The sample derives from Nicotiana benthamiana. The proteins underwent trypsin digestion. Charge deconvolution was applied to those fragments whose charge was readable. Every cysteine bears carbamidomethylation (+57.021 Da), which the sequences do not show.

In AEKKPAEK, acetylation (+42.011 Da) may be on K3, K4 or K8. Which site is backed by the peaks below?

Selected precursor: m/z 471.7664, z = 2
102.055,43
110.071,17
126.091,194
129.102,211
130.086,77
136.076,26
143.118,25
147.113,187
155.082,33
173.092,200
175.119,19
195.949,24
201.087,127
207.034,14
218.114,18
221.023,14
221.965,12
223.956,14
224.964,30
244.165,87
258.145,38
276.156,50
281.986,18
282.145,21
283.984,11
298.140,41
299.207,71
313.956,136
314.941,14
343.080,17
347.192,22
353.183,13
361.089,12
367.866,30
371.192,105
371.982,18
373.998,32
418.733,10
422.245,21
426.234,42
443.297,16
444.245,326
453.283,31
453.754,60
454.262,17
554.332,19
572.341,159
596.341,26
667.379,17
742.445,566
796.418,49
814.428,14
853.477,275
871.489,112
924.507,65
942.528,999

Modification at K3 explains b3 at 371.192 and y5 at 572.341; modification at K4 does not. For y1 at 147.113, y4 at 444.245 and y5 at 572.341, K3 gives a match and placement on K8 gives none. The site of modification is K3; the peptide is AEK(+42.01)KPAEK.

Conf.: strong, 90%
Peak labels: 147.113: y1 +K; 276.156: y2 +E; 347.192: y3 +A; 444.245: y4 +P; 572.341: y5 +K; 742.445: y6 +K(+42.01); 871.489: y7 +E; 201.087: b2 +AE; 371.192: b3 +K(+42.01); 596.341: b5 +KP; 667.379: b6 +A; 796.418: b7 +E; 129.102: y1-18; 130.086: y1-17; 258.145: y2-18; 426.234: y4-18; 554.332: y5-18; 853.477: y7-18; 353.183: b3-18; 173.092: a2; 942.528: parent; 298.140: internal PAE; 299.207: internal K(+42.01)K; 102.055: E immonium; 126.091: K(ac)-17 immonium; 143.118: K(ac) immonium